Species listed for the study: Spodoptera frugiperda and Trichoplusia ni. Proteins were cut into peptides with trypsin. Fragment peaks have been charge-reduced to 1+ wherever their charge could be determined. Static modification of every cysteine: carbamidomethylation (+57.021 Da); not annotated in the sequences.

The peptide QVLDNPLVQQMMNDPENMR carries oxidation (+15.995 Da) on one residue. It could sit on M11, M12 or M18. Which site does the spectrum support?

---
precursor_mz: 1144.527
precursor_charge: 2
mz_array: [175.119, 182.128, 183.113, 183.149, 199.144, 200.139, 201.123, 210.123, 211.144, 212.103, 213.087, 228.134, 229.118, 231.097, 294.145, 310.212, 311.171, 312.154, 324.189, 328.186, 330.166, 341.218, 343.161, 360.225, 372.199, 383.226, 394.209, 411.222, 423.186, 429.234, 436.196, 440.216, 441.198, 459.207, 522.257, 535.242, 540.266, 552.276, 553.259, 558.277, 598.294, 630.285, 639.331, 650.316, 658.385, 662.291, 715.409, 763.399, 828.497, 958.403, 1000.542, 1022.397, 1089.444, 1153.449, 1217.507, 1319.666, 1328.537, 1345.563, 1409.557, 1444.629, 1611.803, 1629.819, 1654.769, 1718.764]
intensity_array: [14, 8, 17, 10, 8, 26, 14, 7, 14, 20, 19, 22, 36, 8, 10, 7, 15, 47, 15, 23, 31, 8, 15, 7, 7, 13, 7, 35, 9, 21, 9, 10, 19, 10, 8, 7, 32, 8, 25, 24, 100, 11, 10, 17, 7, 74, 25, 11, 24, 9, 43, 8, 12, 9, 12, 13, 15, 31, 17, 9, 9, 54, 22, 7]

The peptide is QVLDNPLVQQMMNDPENM(+15.99)R; the site is M18. With the modification on M18 there is a fit to y3 at 436.196 and y5 at 662.291; with it on M12 there is not. A modification at M18 accounts for y3 at 436.196, y5 at 662.291 and y8 at 1022.397, whereas one at M11 does not.

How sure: 99%
Peak identities: y1 (175.119), y3 (436.196), y5 (662.291), y8 (1022.397), y9 (1153.449), y11 (1409.557), y14 (1718.764), b2 (228.134), b3 (341.218), y3-CH4SO (372.199), y5-CH4SO (598.294), y8-CH4SO (958.403), y9-CH4SO (1089.444), y10-CH4SO (1217.507), y11-CH4SO (1345.563), y12-CH4SO (1444.629), y14-CH4SO (1654.769), b2-H2O (210.123), b3-NH3 (324.189), b5-H2O (552.276), b5-NH3 (553.259), b6-NH3 (650.316), b7-NH3 (763.399), a2 (200.139), PLV internal (310.212), VLD internal (328.186), LDN internal (343.161), LDNP internal (440.216)